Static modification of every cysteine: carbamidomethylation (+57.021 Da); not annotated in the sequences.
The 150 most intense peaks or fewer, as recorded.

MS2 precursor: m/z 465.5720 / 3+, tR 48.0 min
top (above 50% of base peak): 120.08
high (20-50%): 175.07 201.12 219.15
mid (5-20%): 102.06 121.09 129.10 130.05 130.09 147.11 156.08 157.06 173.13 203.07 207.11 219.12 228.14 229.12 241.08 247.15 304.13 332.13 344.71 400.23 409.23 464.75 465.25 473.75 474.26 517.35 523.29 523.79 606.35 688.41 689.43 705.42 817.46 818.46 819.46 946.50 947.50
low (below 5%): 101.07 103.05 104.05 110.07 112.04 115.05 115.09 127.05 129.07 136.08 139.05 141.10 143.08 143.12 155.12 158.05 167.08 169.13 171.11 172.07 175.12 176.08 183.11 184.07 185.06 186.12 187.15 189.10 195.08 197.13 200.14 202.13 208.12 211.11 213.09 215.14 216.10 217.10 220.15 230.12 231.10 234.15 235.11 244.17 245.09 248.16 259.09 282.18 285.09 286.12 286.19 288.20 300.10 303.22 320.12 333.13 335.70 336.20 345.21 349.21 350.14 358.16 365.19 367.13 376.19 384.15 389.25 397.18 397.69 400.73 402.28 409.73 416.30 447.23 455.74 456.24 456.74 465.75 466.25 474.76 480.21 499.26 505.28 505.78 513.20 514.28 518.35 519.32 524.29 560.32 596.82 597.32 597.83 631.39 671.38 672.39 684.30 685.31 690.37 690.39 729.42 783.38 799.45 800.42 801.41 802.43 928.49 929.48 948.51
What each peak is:
- immonium F, 120.08
- a(2), 175.07
- internal FV-CO, 219.15
- internal VE-CO, 201.12
- y(6), 688.41
- y(7), 817.46
- y(8), 946.50
- internal VE, 229.12
- y(9)^2, 523.29
- y(8)^2, 473.75
- b(2), 203.07
- internal SF-CO, 207.11
- y(1), 147.11
- y(9)^2 13C, 523.79
- b(3)-H2O, 332.13
- y(1)-H2O, 129.10
- immonium F 13C, 121.09
- internal FV, 247.15
- y(1)-NH3, 130.09
- y(8) 13C, 947.50
- y(7) 13C, 818.46
- y(8)^2 13C, 474.26
- y(7)^2, 409.23
- y(4), 517.35
- y(7) 13C2, 819.46
- y(7)-H2O^2, 400.23
- immonium E, 102.06
- internal EE-H2O, 241.08
- y(6)^2, 344.71
- internal FV-CO 13C, 220.15
- y(2), 303.22
- y(3), 416.30
- internal EE-CO, 231.10
- b(2)-H2O, 185.06
- y(7)-H2O^2 13C, 400.73
- internal SF, 235.11
- y(10)^2 13C, 597.32
- y(7)^2 13C, 409.73
- y(5), 631.39
- y(6)-NH3, 671.38
- internal EE, 259.09
- y(10)^2, 596.82
- y(9)^2 13C2, 524.29
- y(8)-NH3, 929.48
- a(2) 13C, 176.08
- internal GN, 172.07
- y(6)^2 13C, 345.21
- y(8)-H2O, 928.49
- y(4) 13C, 518.35
- internal VE-CO 13C, 202.13
- internal VE-H2O, 211.11
- internal NT, 216.10
- y(8) 13C2, 948.51
- b(3)-H2O 13C, 333.13
- y(7)-H2O, 799.45
- y(6)-NH3^2, 336.20
- y(8)^2 13C2, 474.76
- b(3), 350.14
- internal TL-H2O, 197.13
- internal VE 13C, 230.12
- y(3)-NH3^2, 200.14
- y(2)-NH3, 286.19
- internal SF-H2O, 217.10
- y(6)-NH3 13C, 672.39
- internal TL, 215.14
- internal FVE, 376.19
- y(9)-H2O^2, 514.28
- internal SF-CO 13C, 208.12
- y(10)^2 13C2, 597.83
- internal TL-CO, 187.15
- internal VEE, 358.16
- y(6)-H2O^2, 335.70
Match: DSFVEEGNTLRK [high]
Calculated mass: 1393.6838 Da | Precursor mass error: +7.5 ppm | Intensity explained: 69% | Cleavages seen: 10 of 11 | From protein: Inositol 1,4,5-trisphosphate-gated calcium channel ITPR2 (ITPR2, Q14571) | Residues: 1686-1697 | Species: Homo sapiens

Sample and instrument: Organism(s): Homo sapiens. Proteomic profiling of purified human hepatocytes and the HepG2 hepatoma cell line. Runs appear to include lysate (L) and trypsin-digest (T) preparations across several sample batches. Sample conditions: method: Q Exactive, LC-MS/MS. Cleaved with trypsin. The experiment used HCD for fragmentation.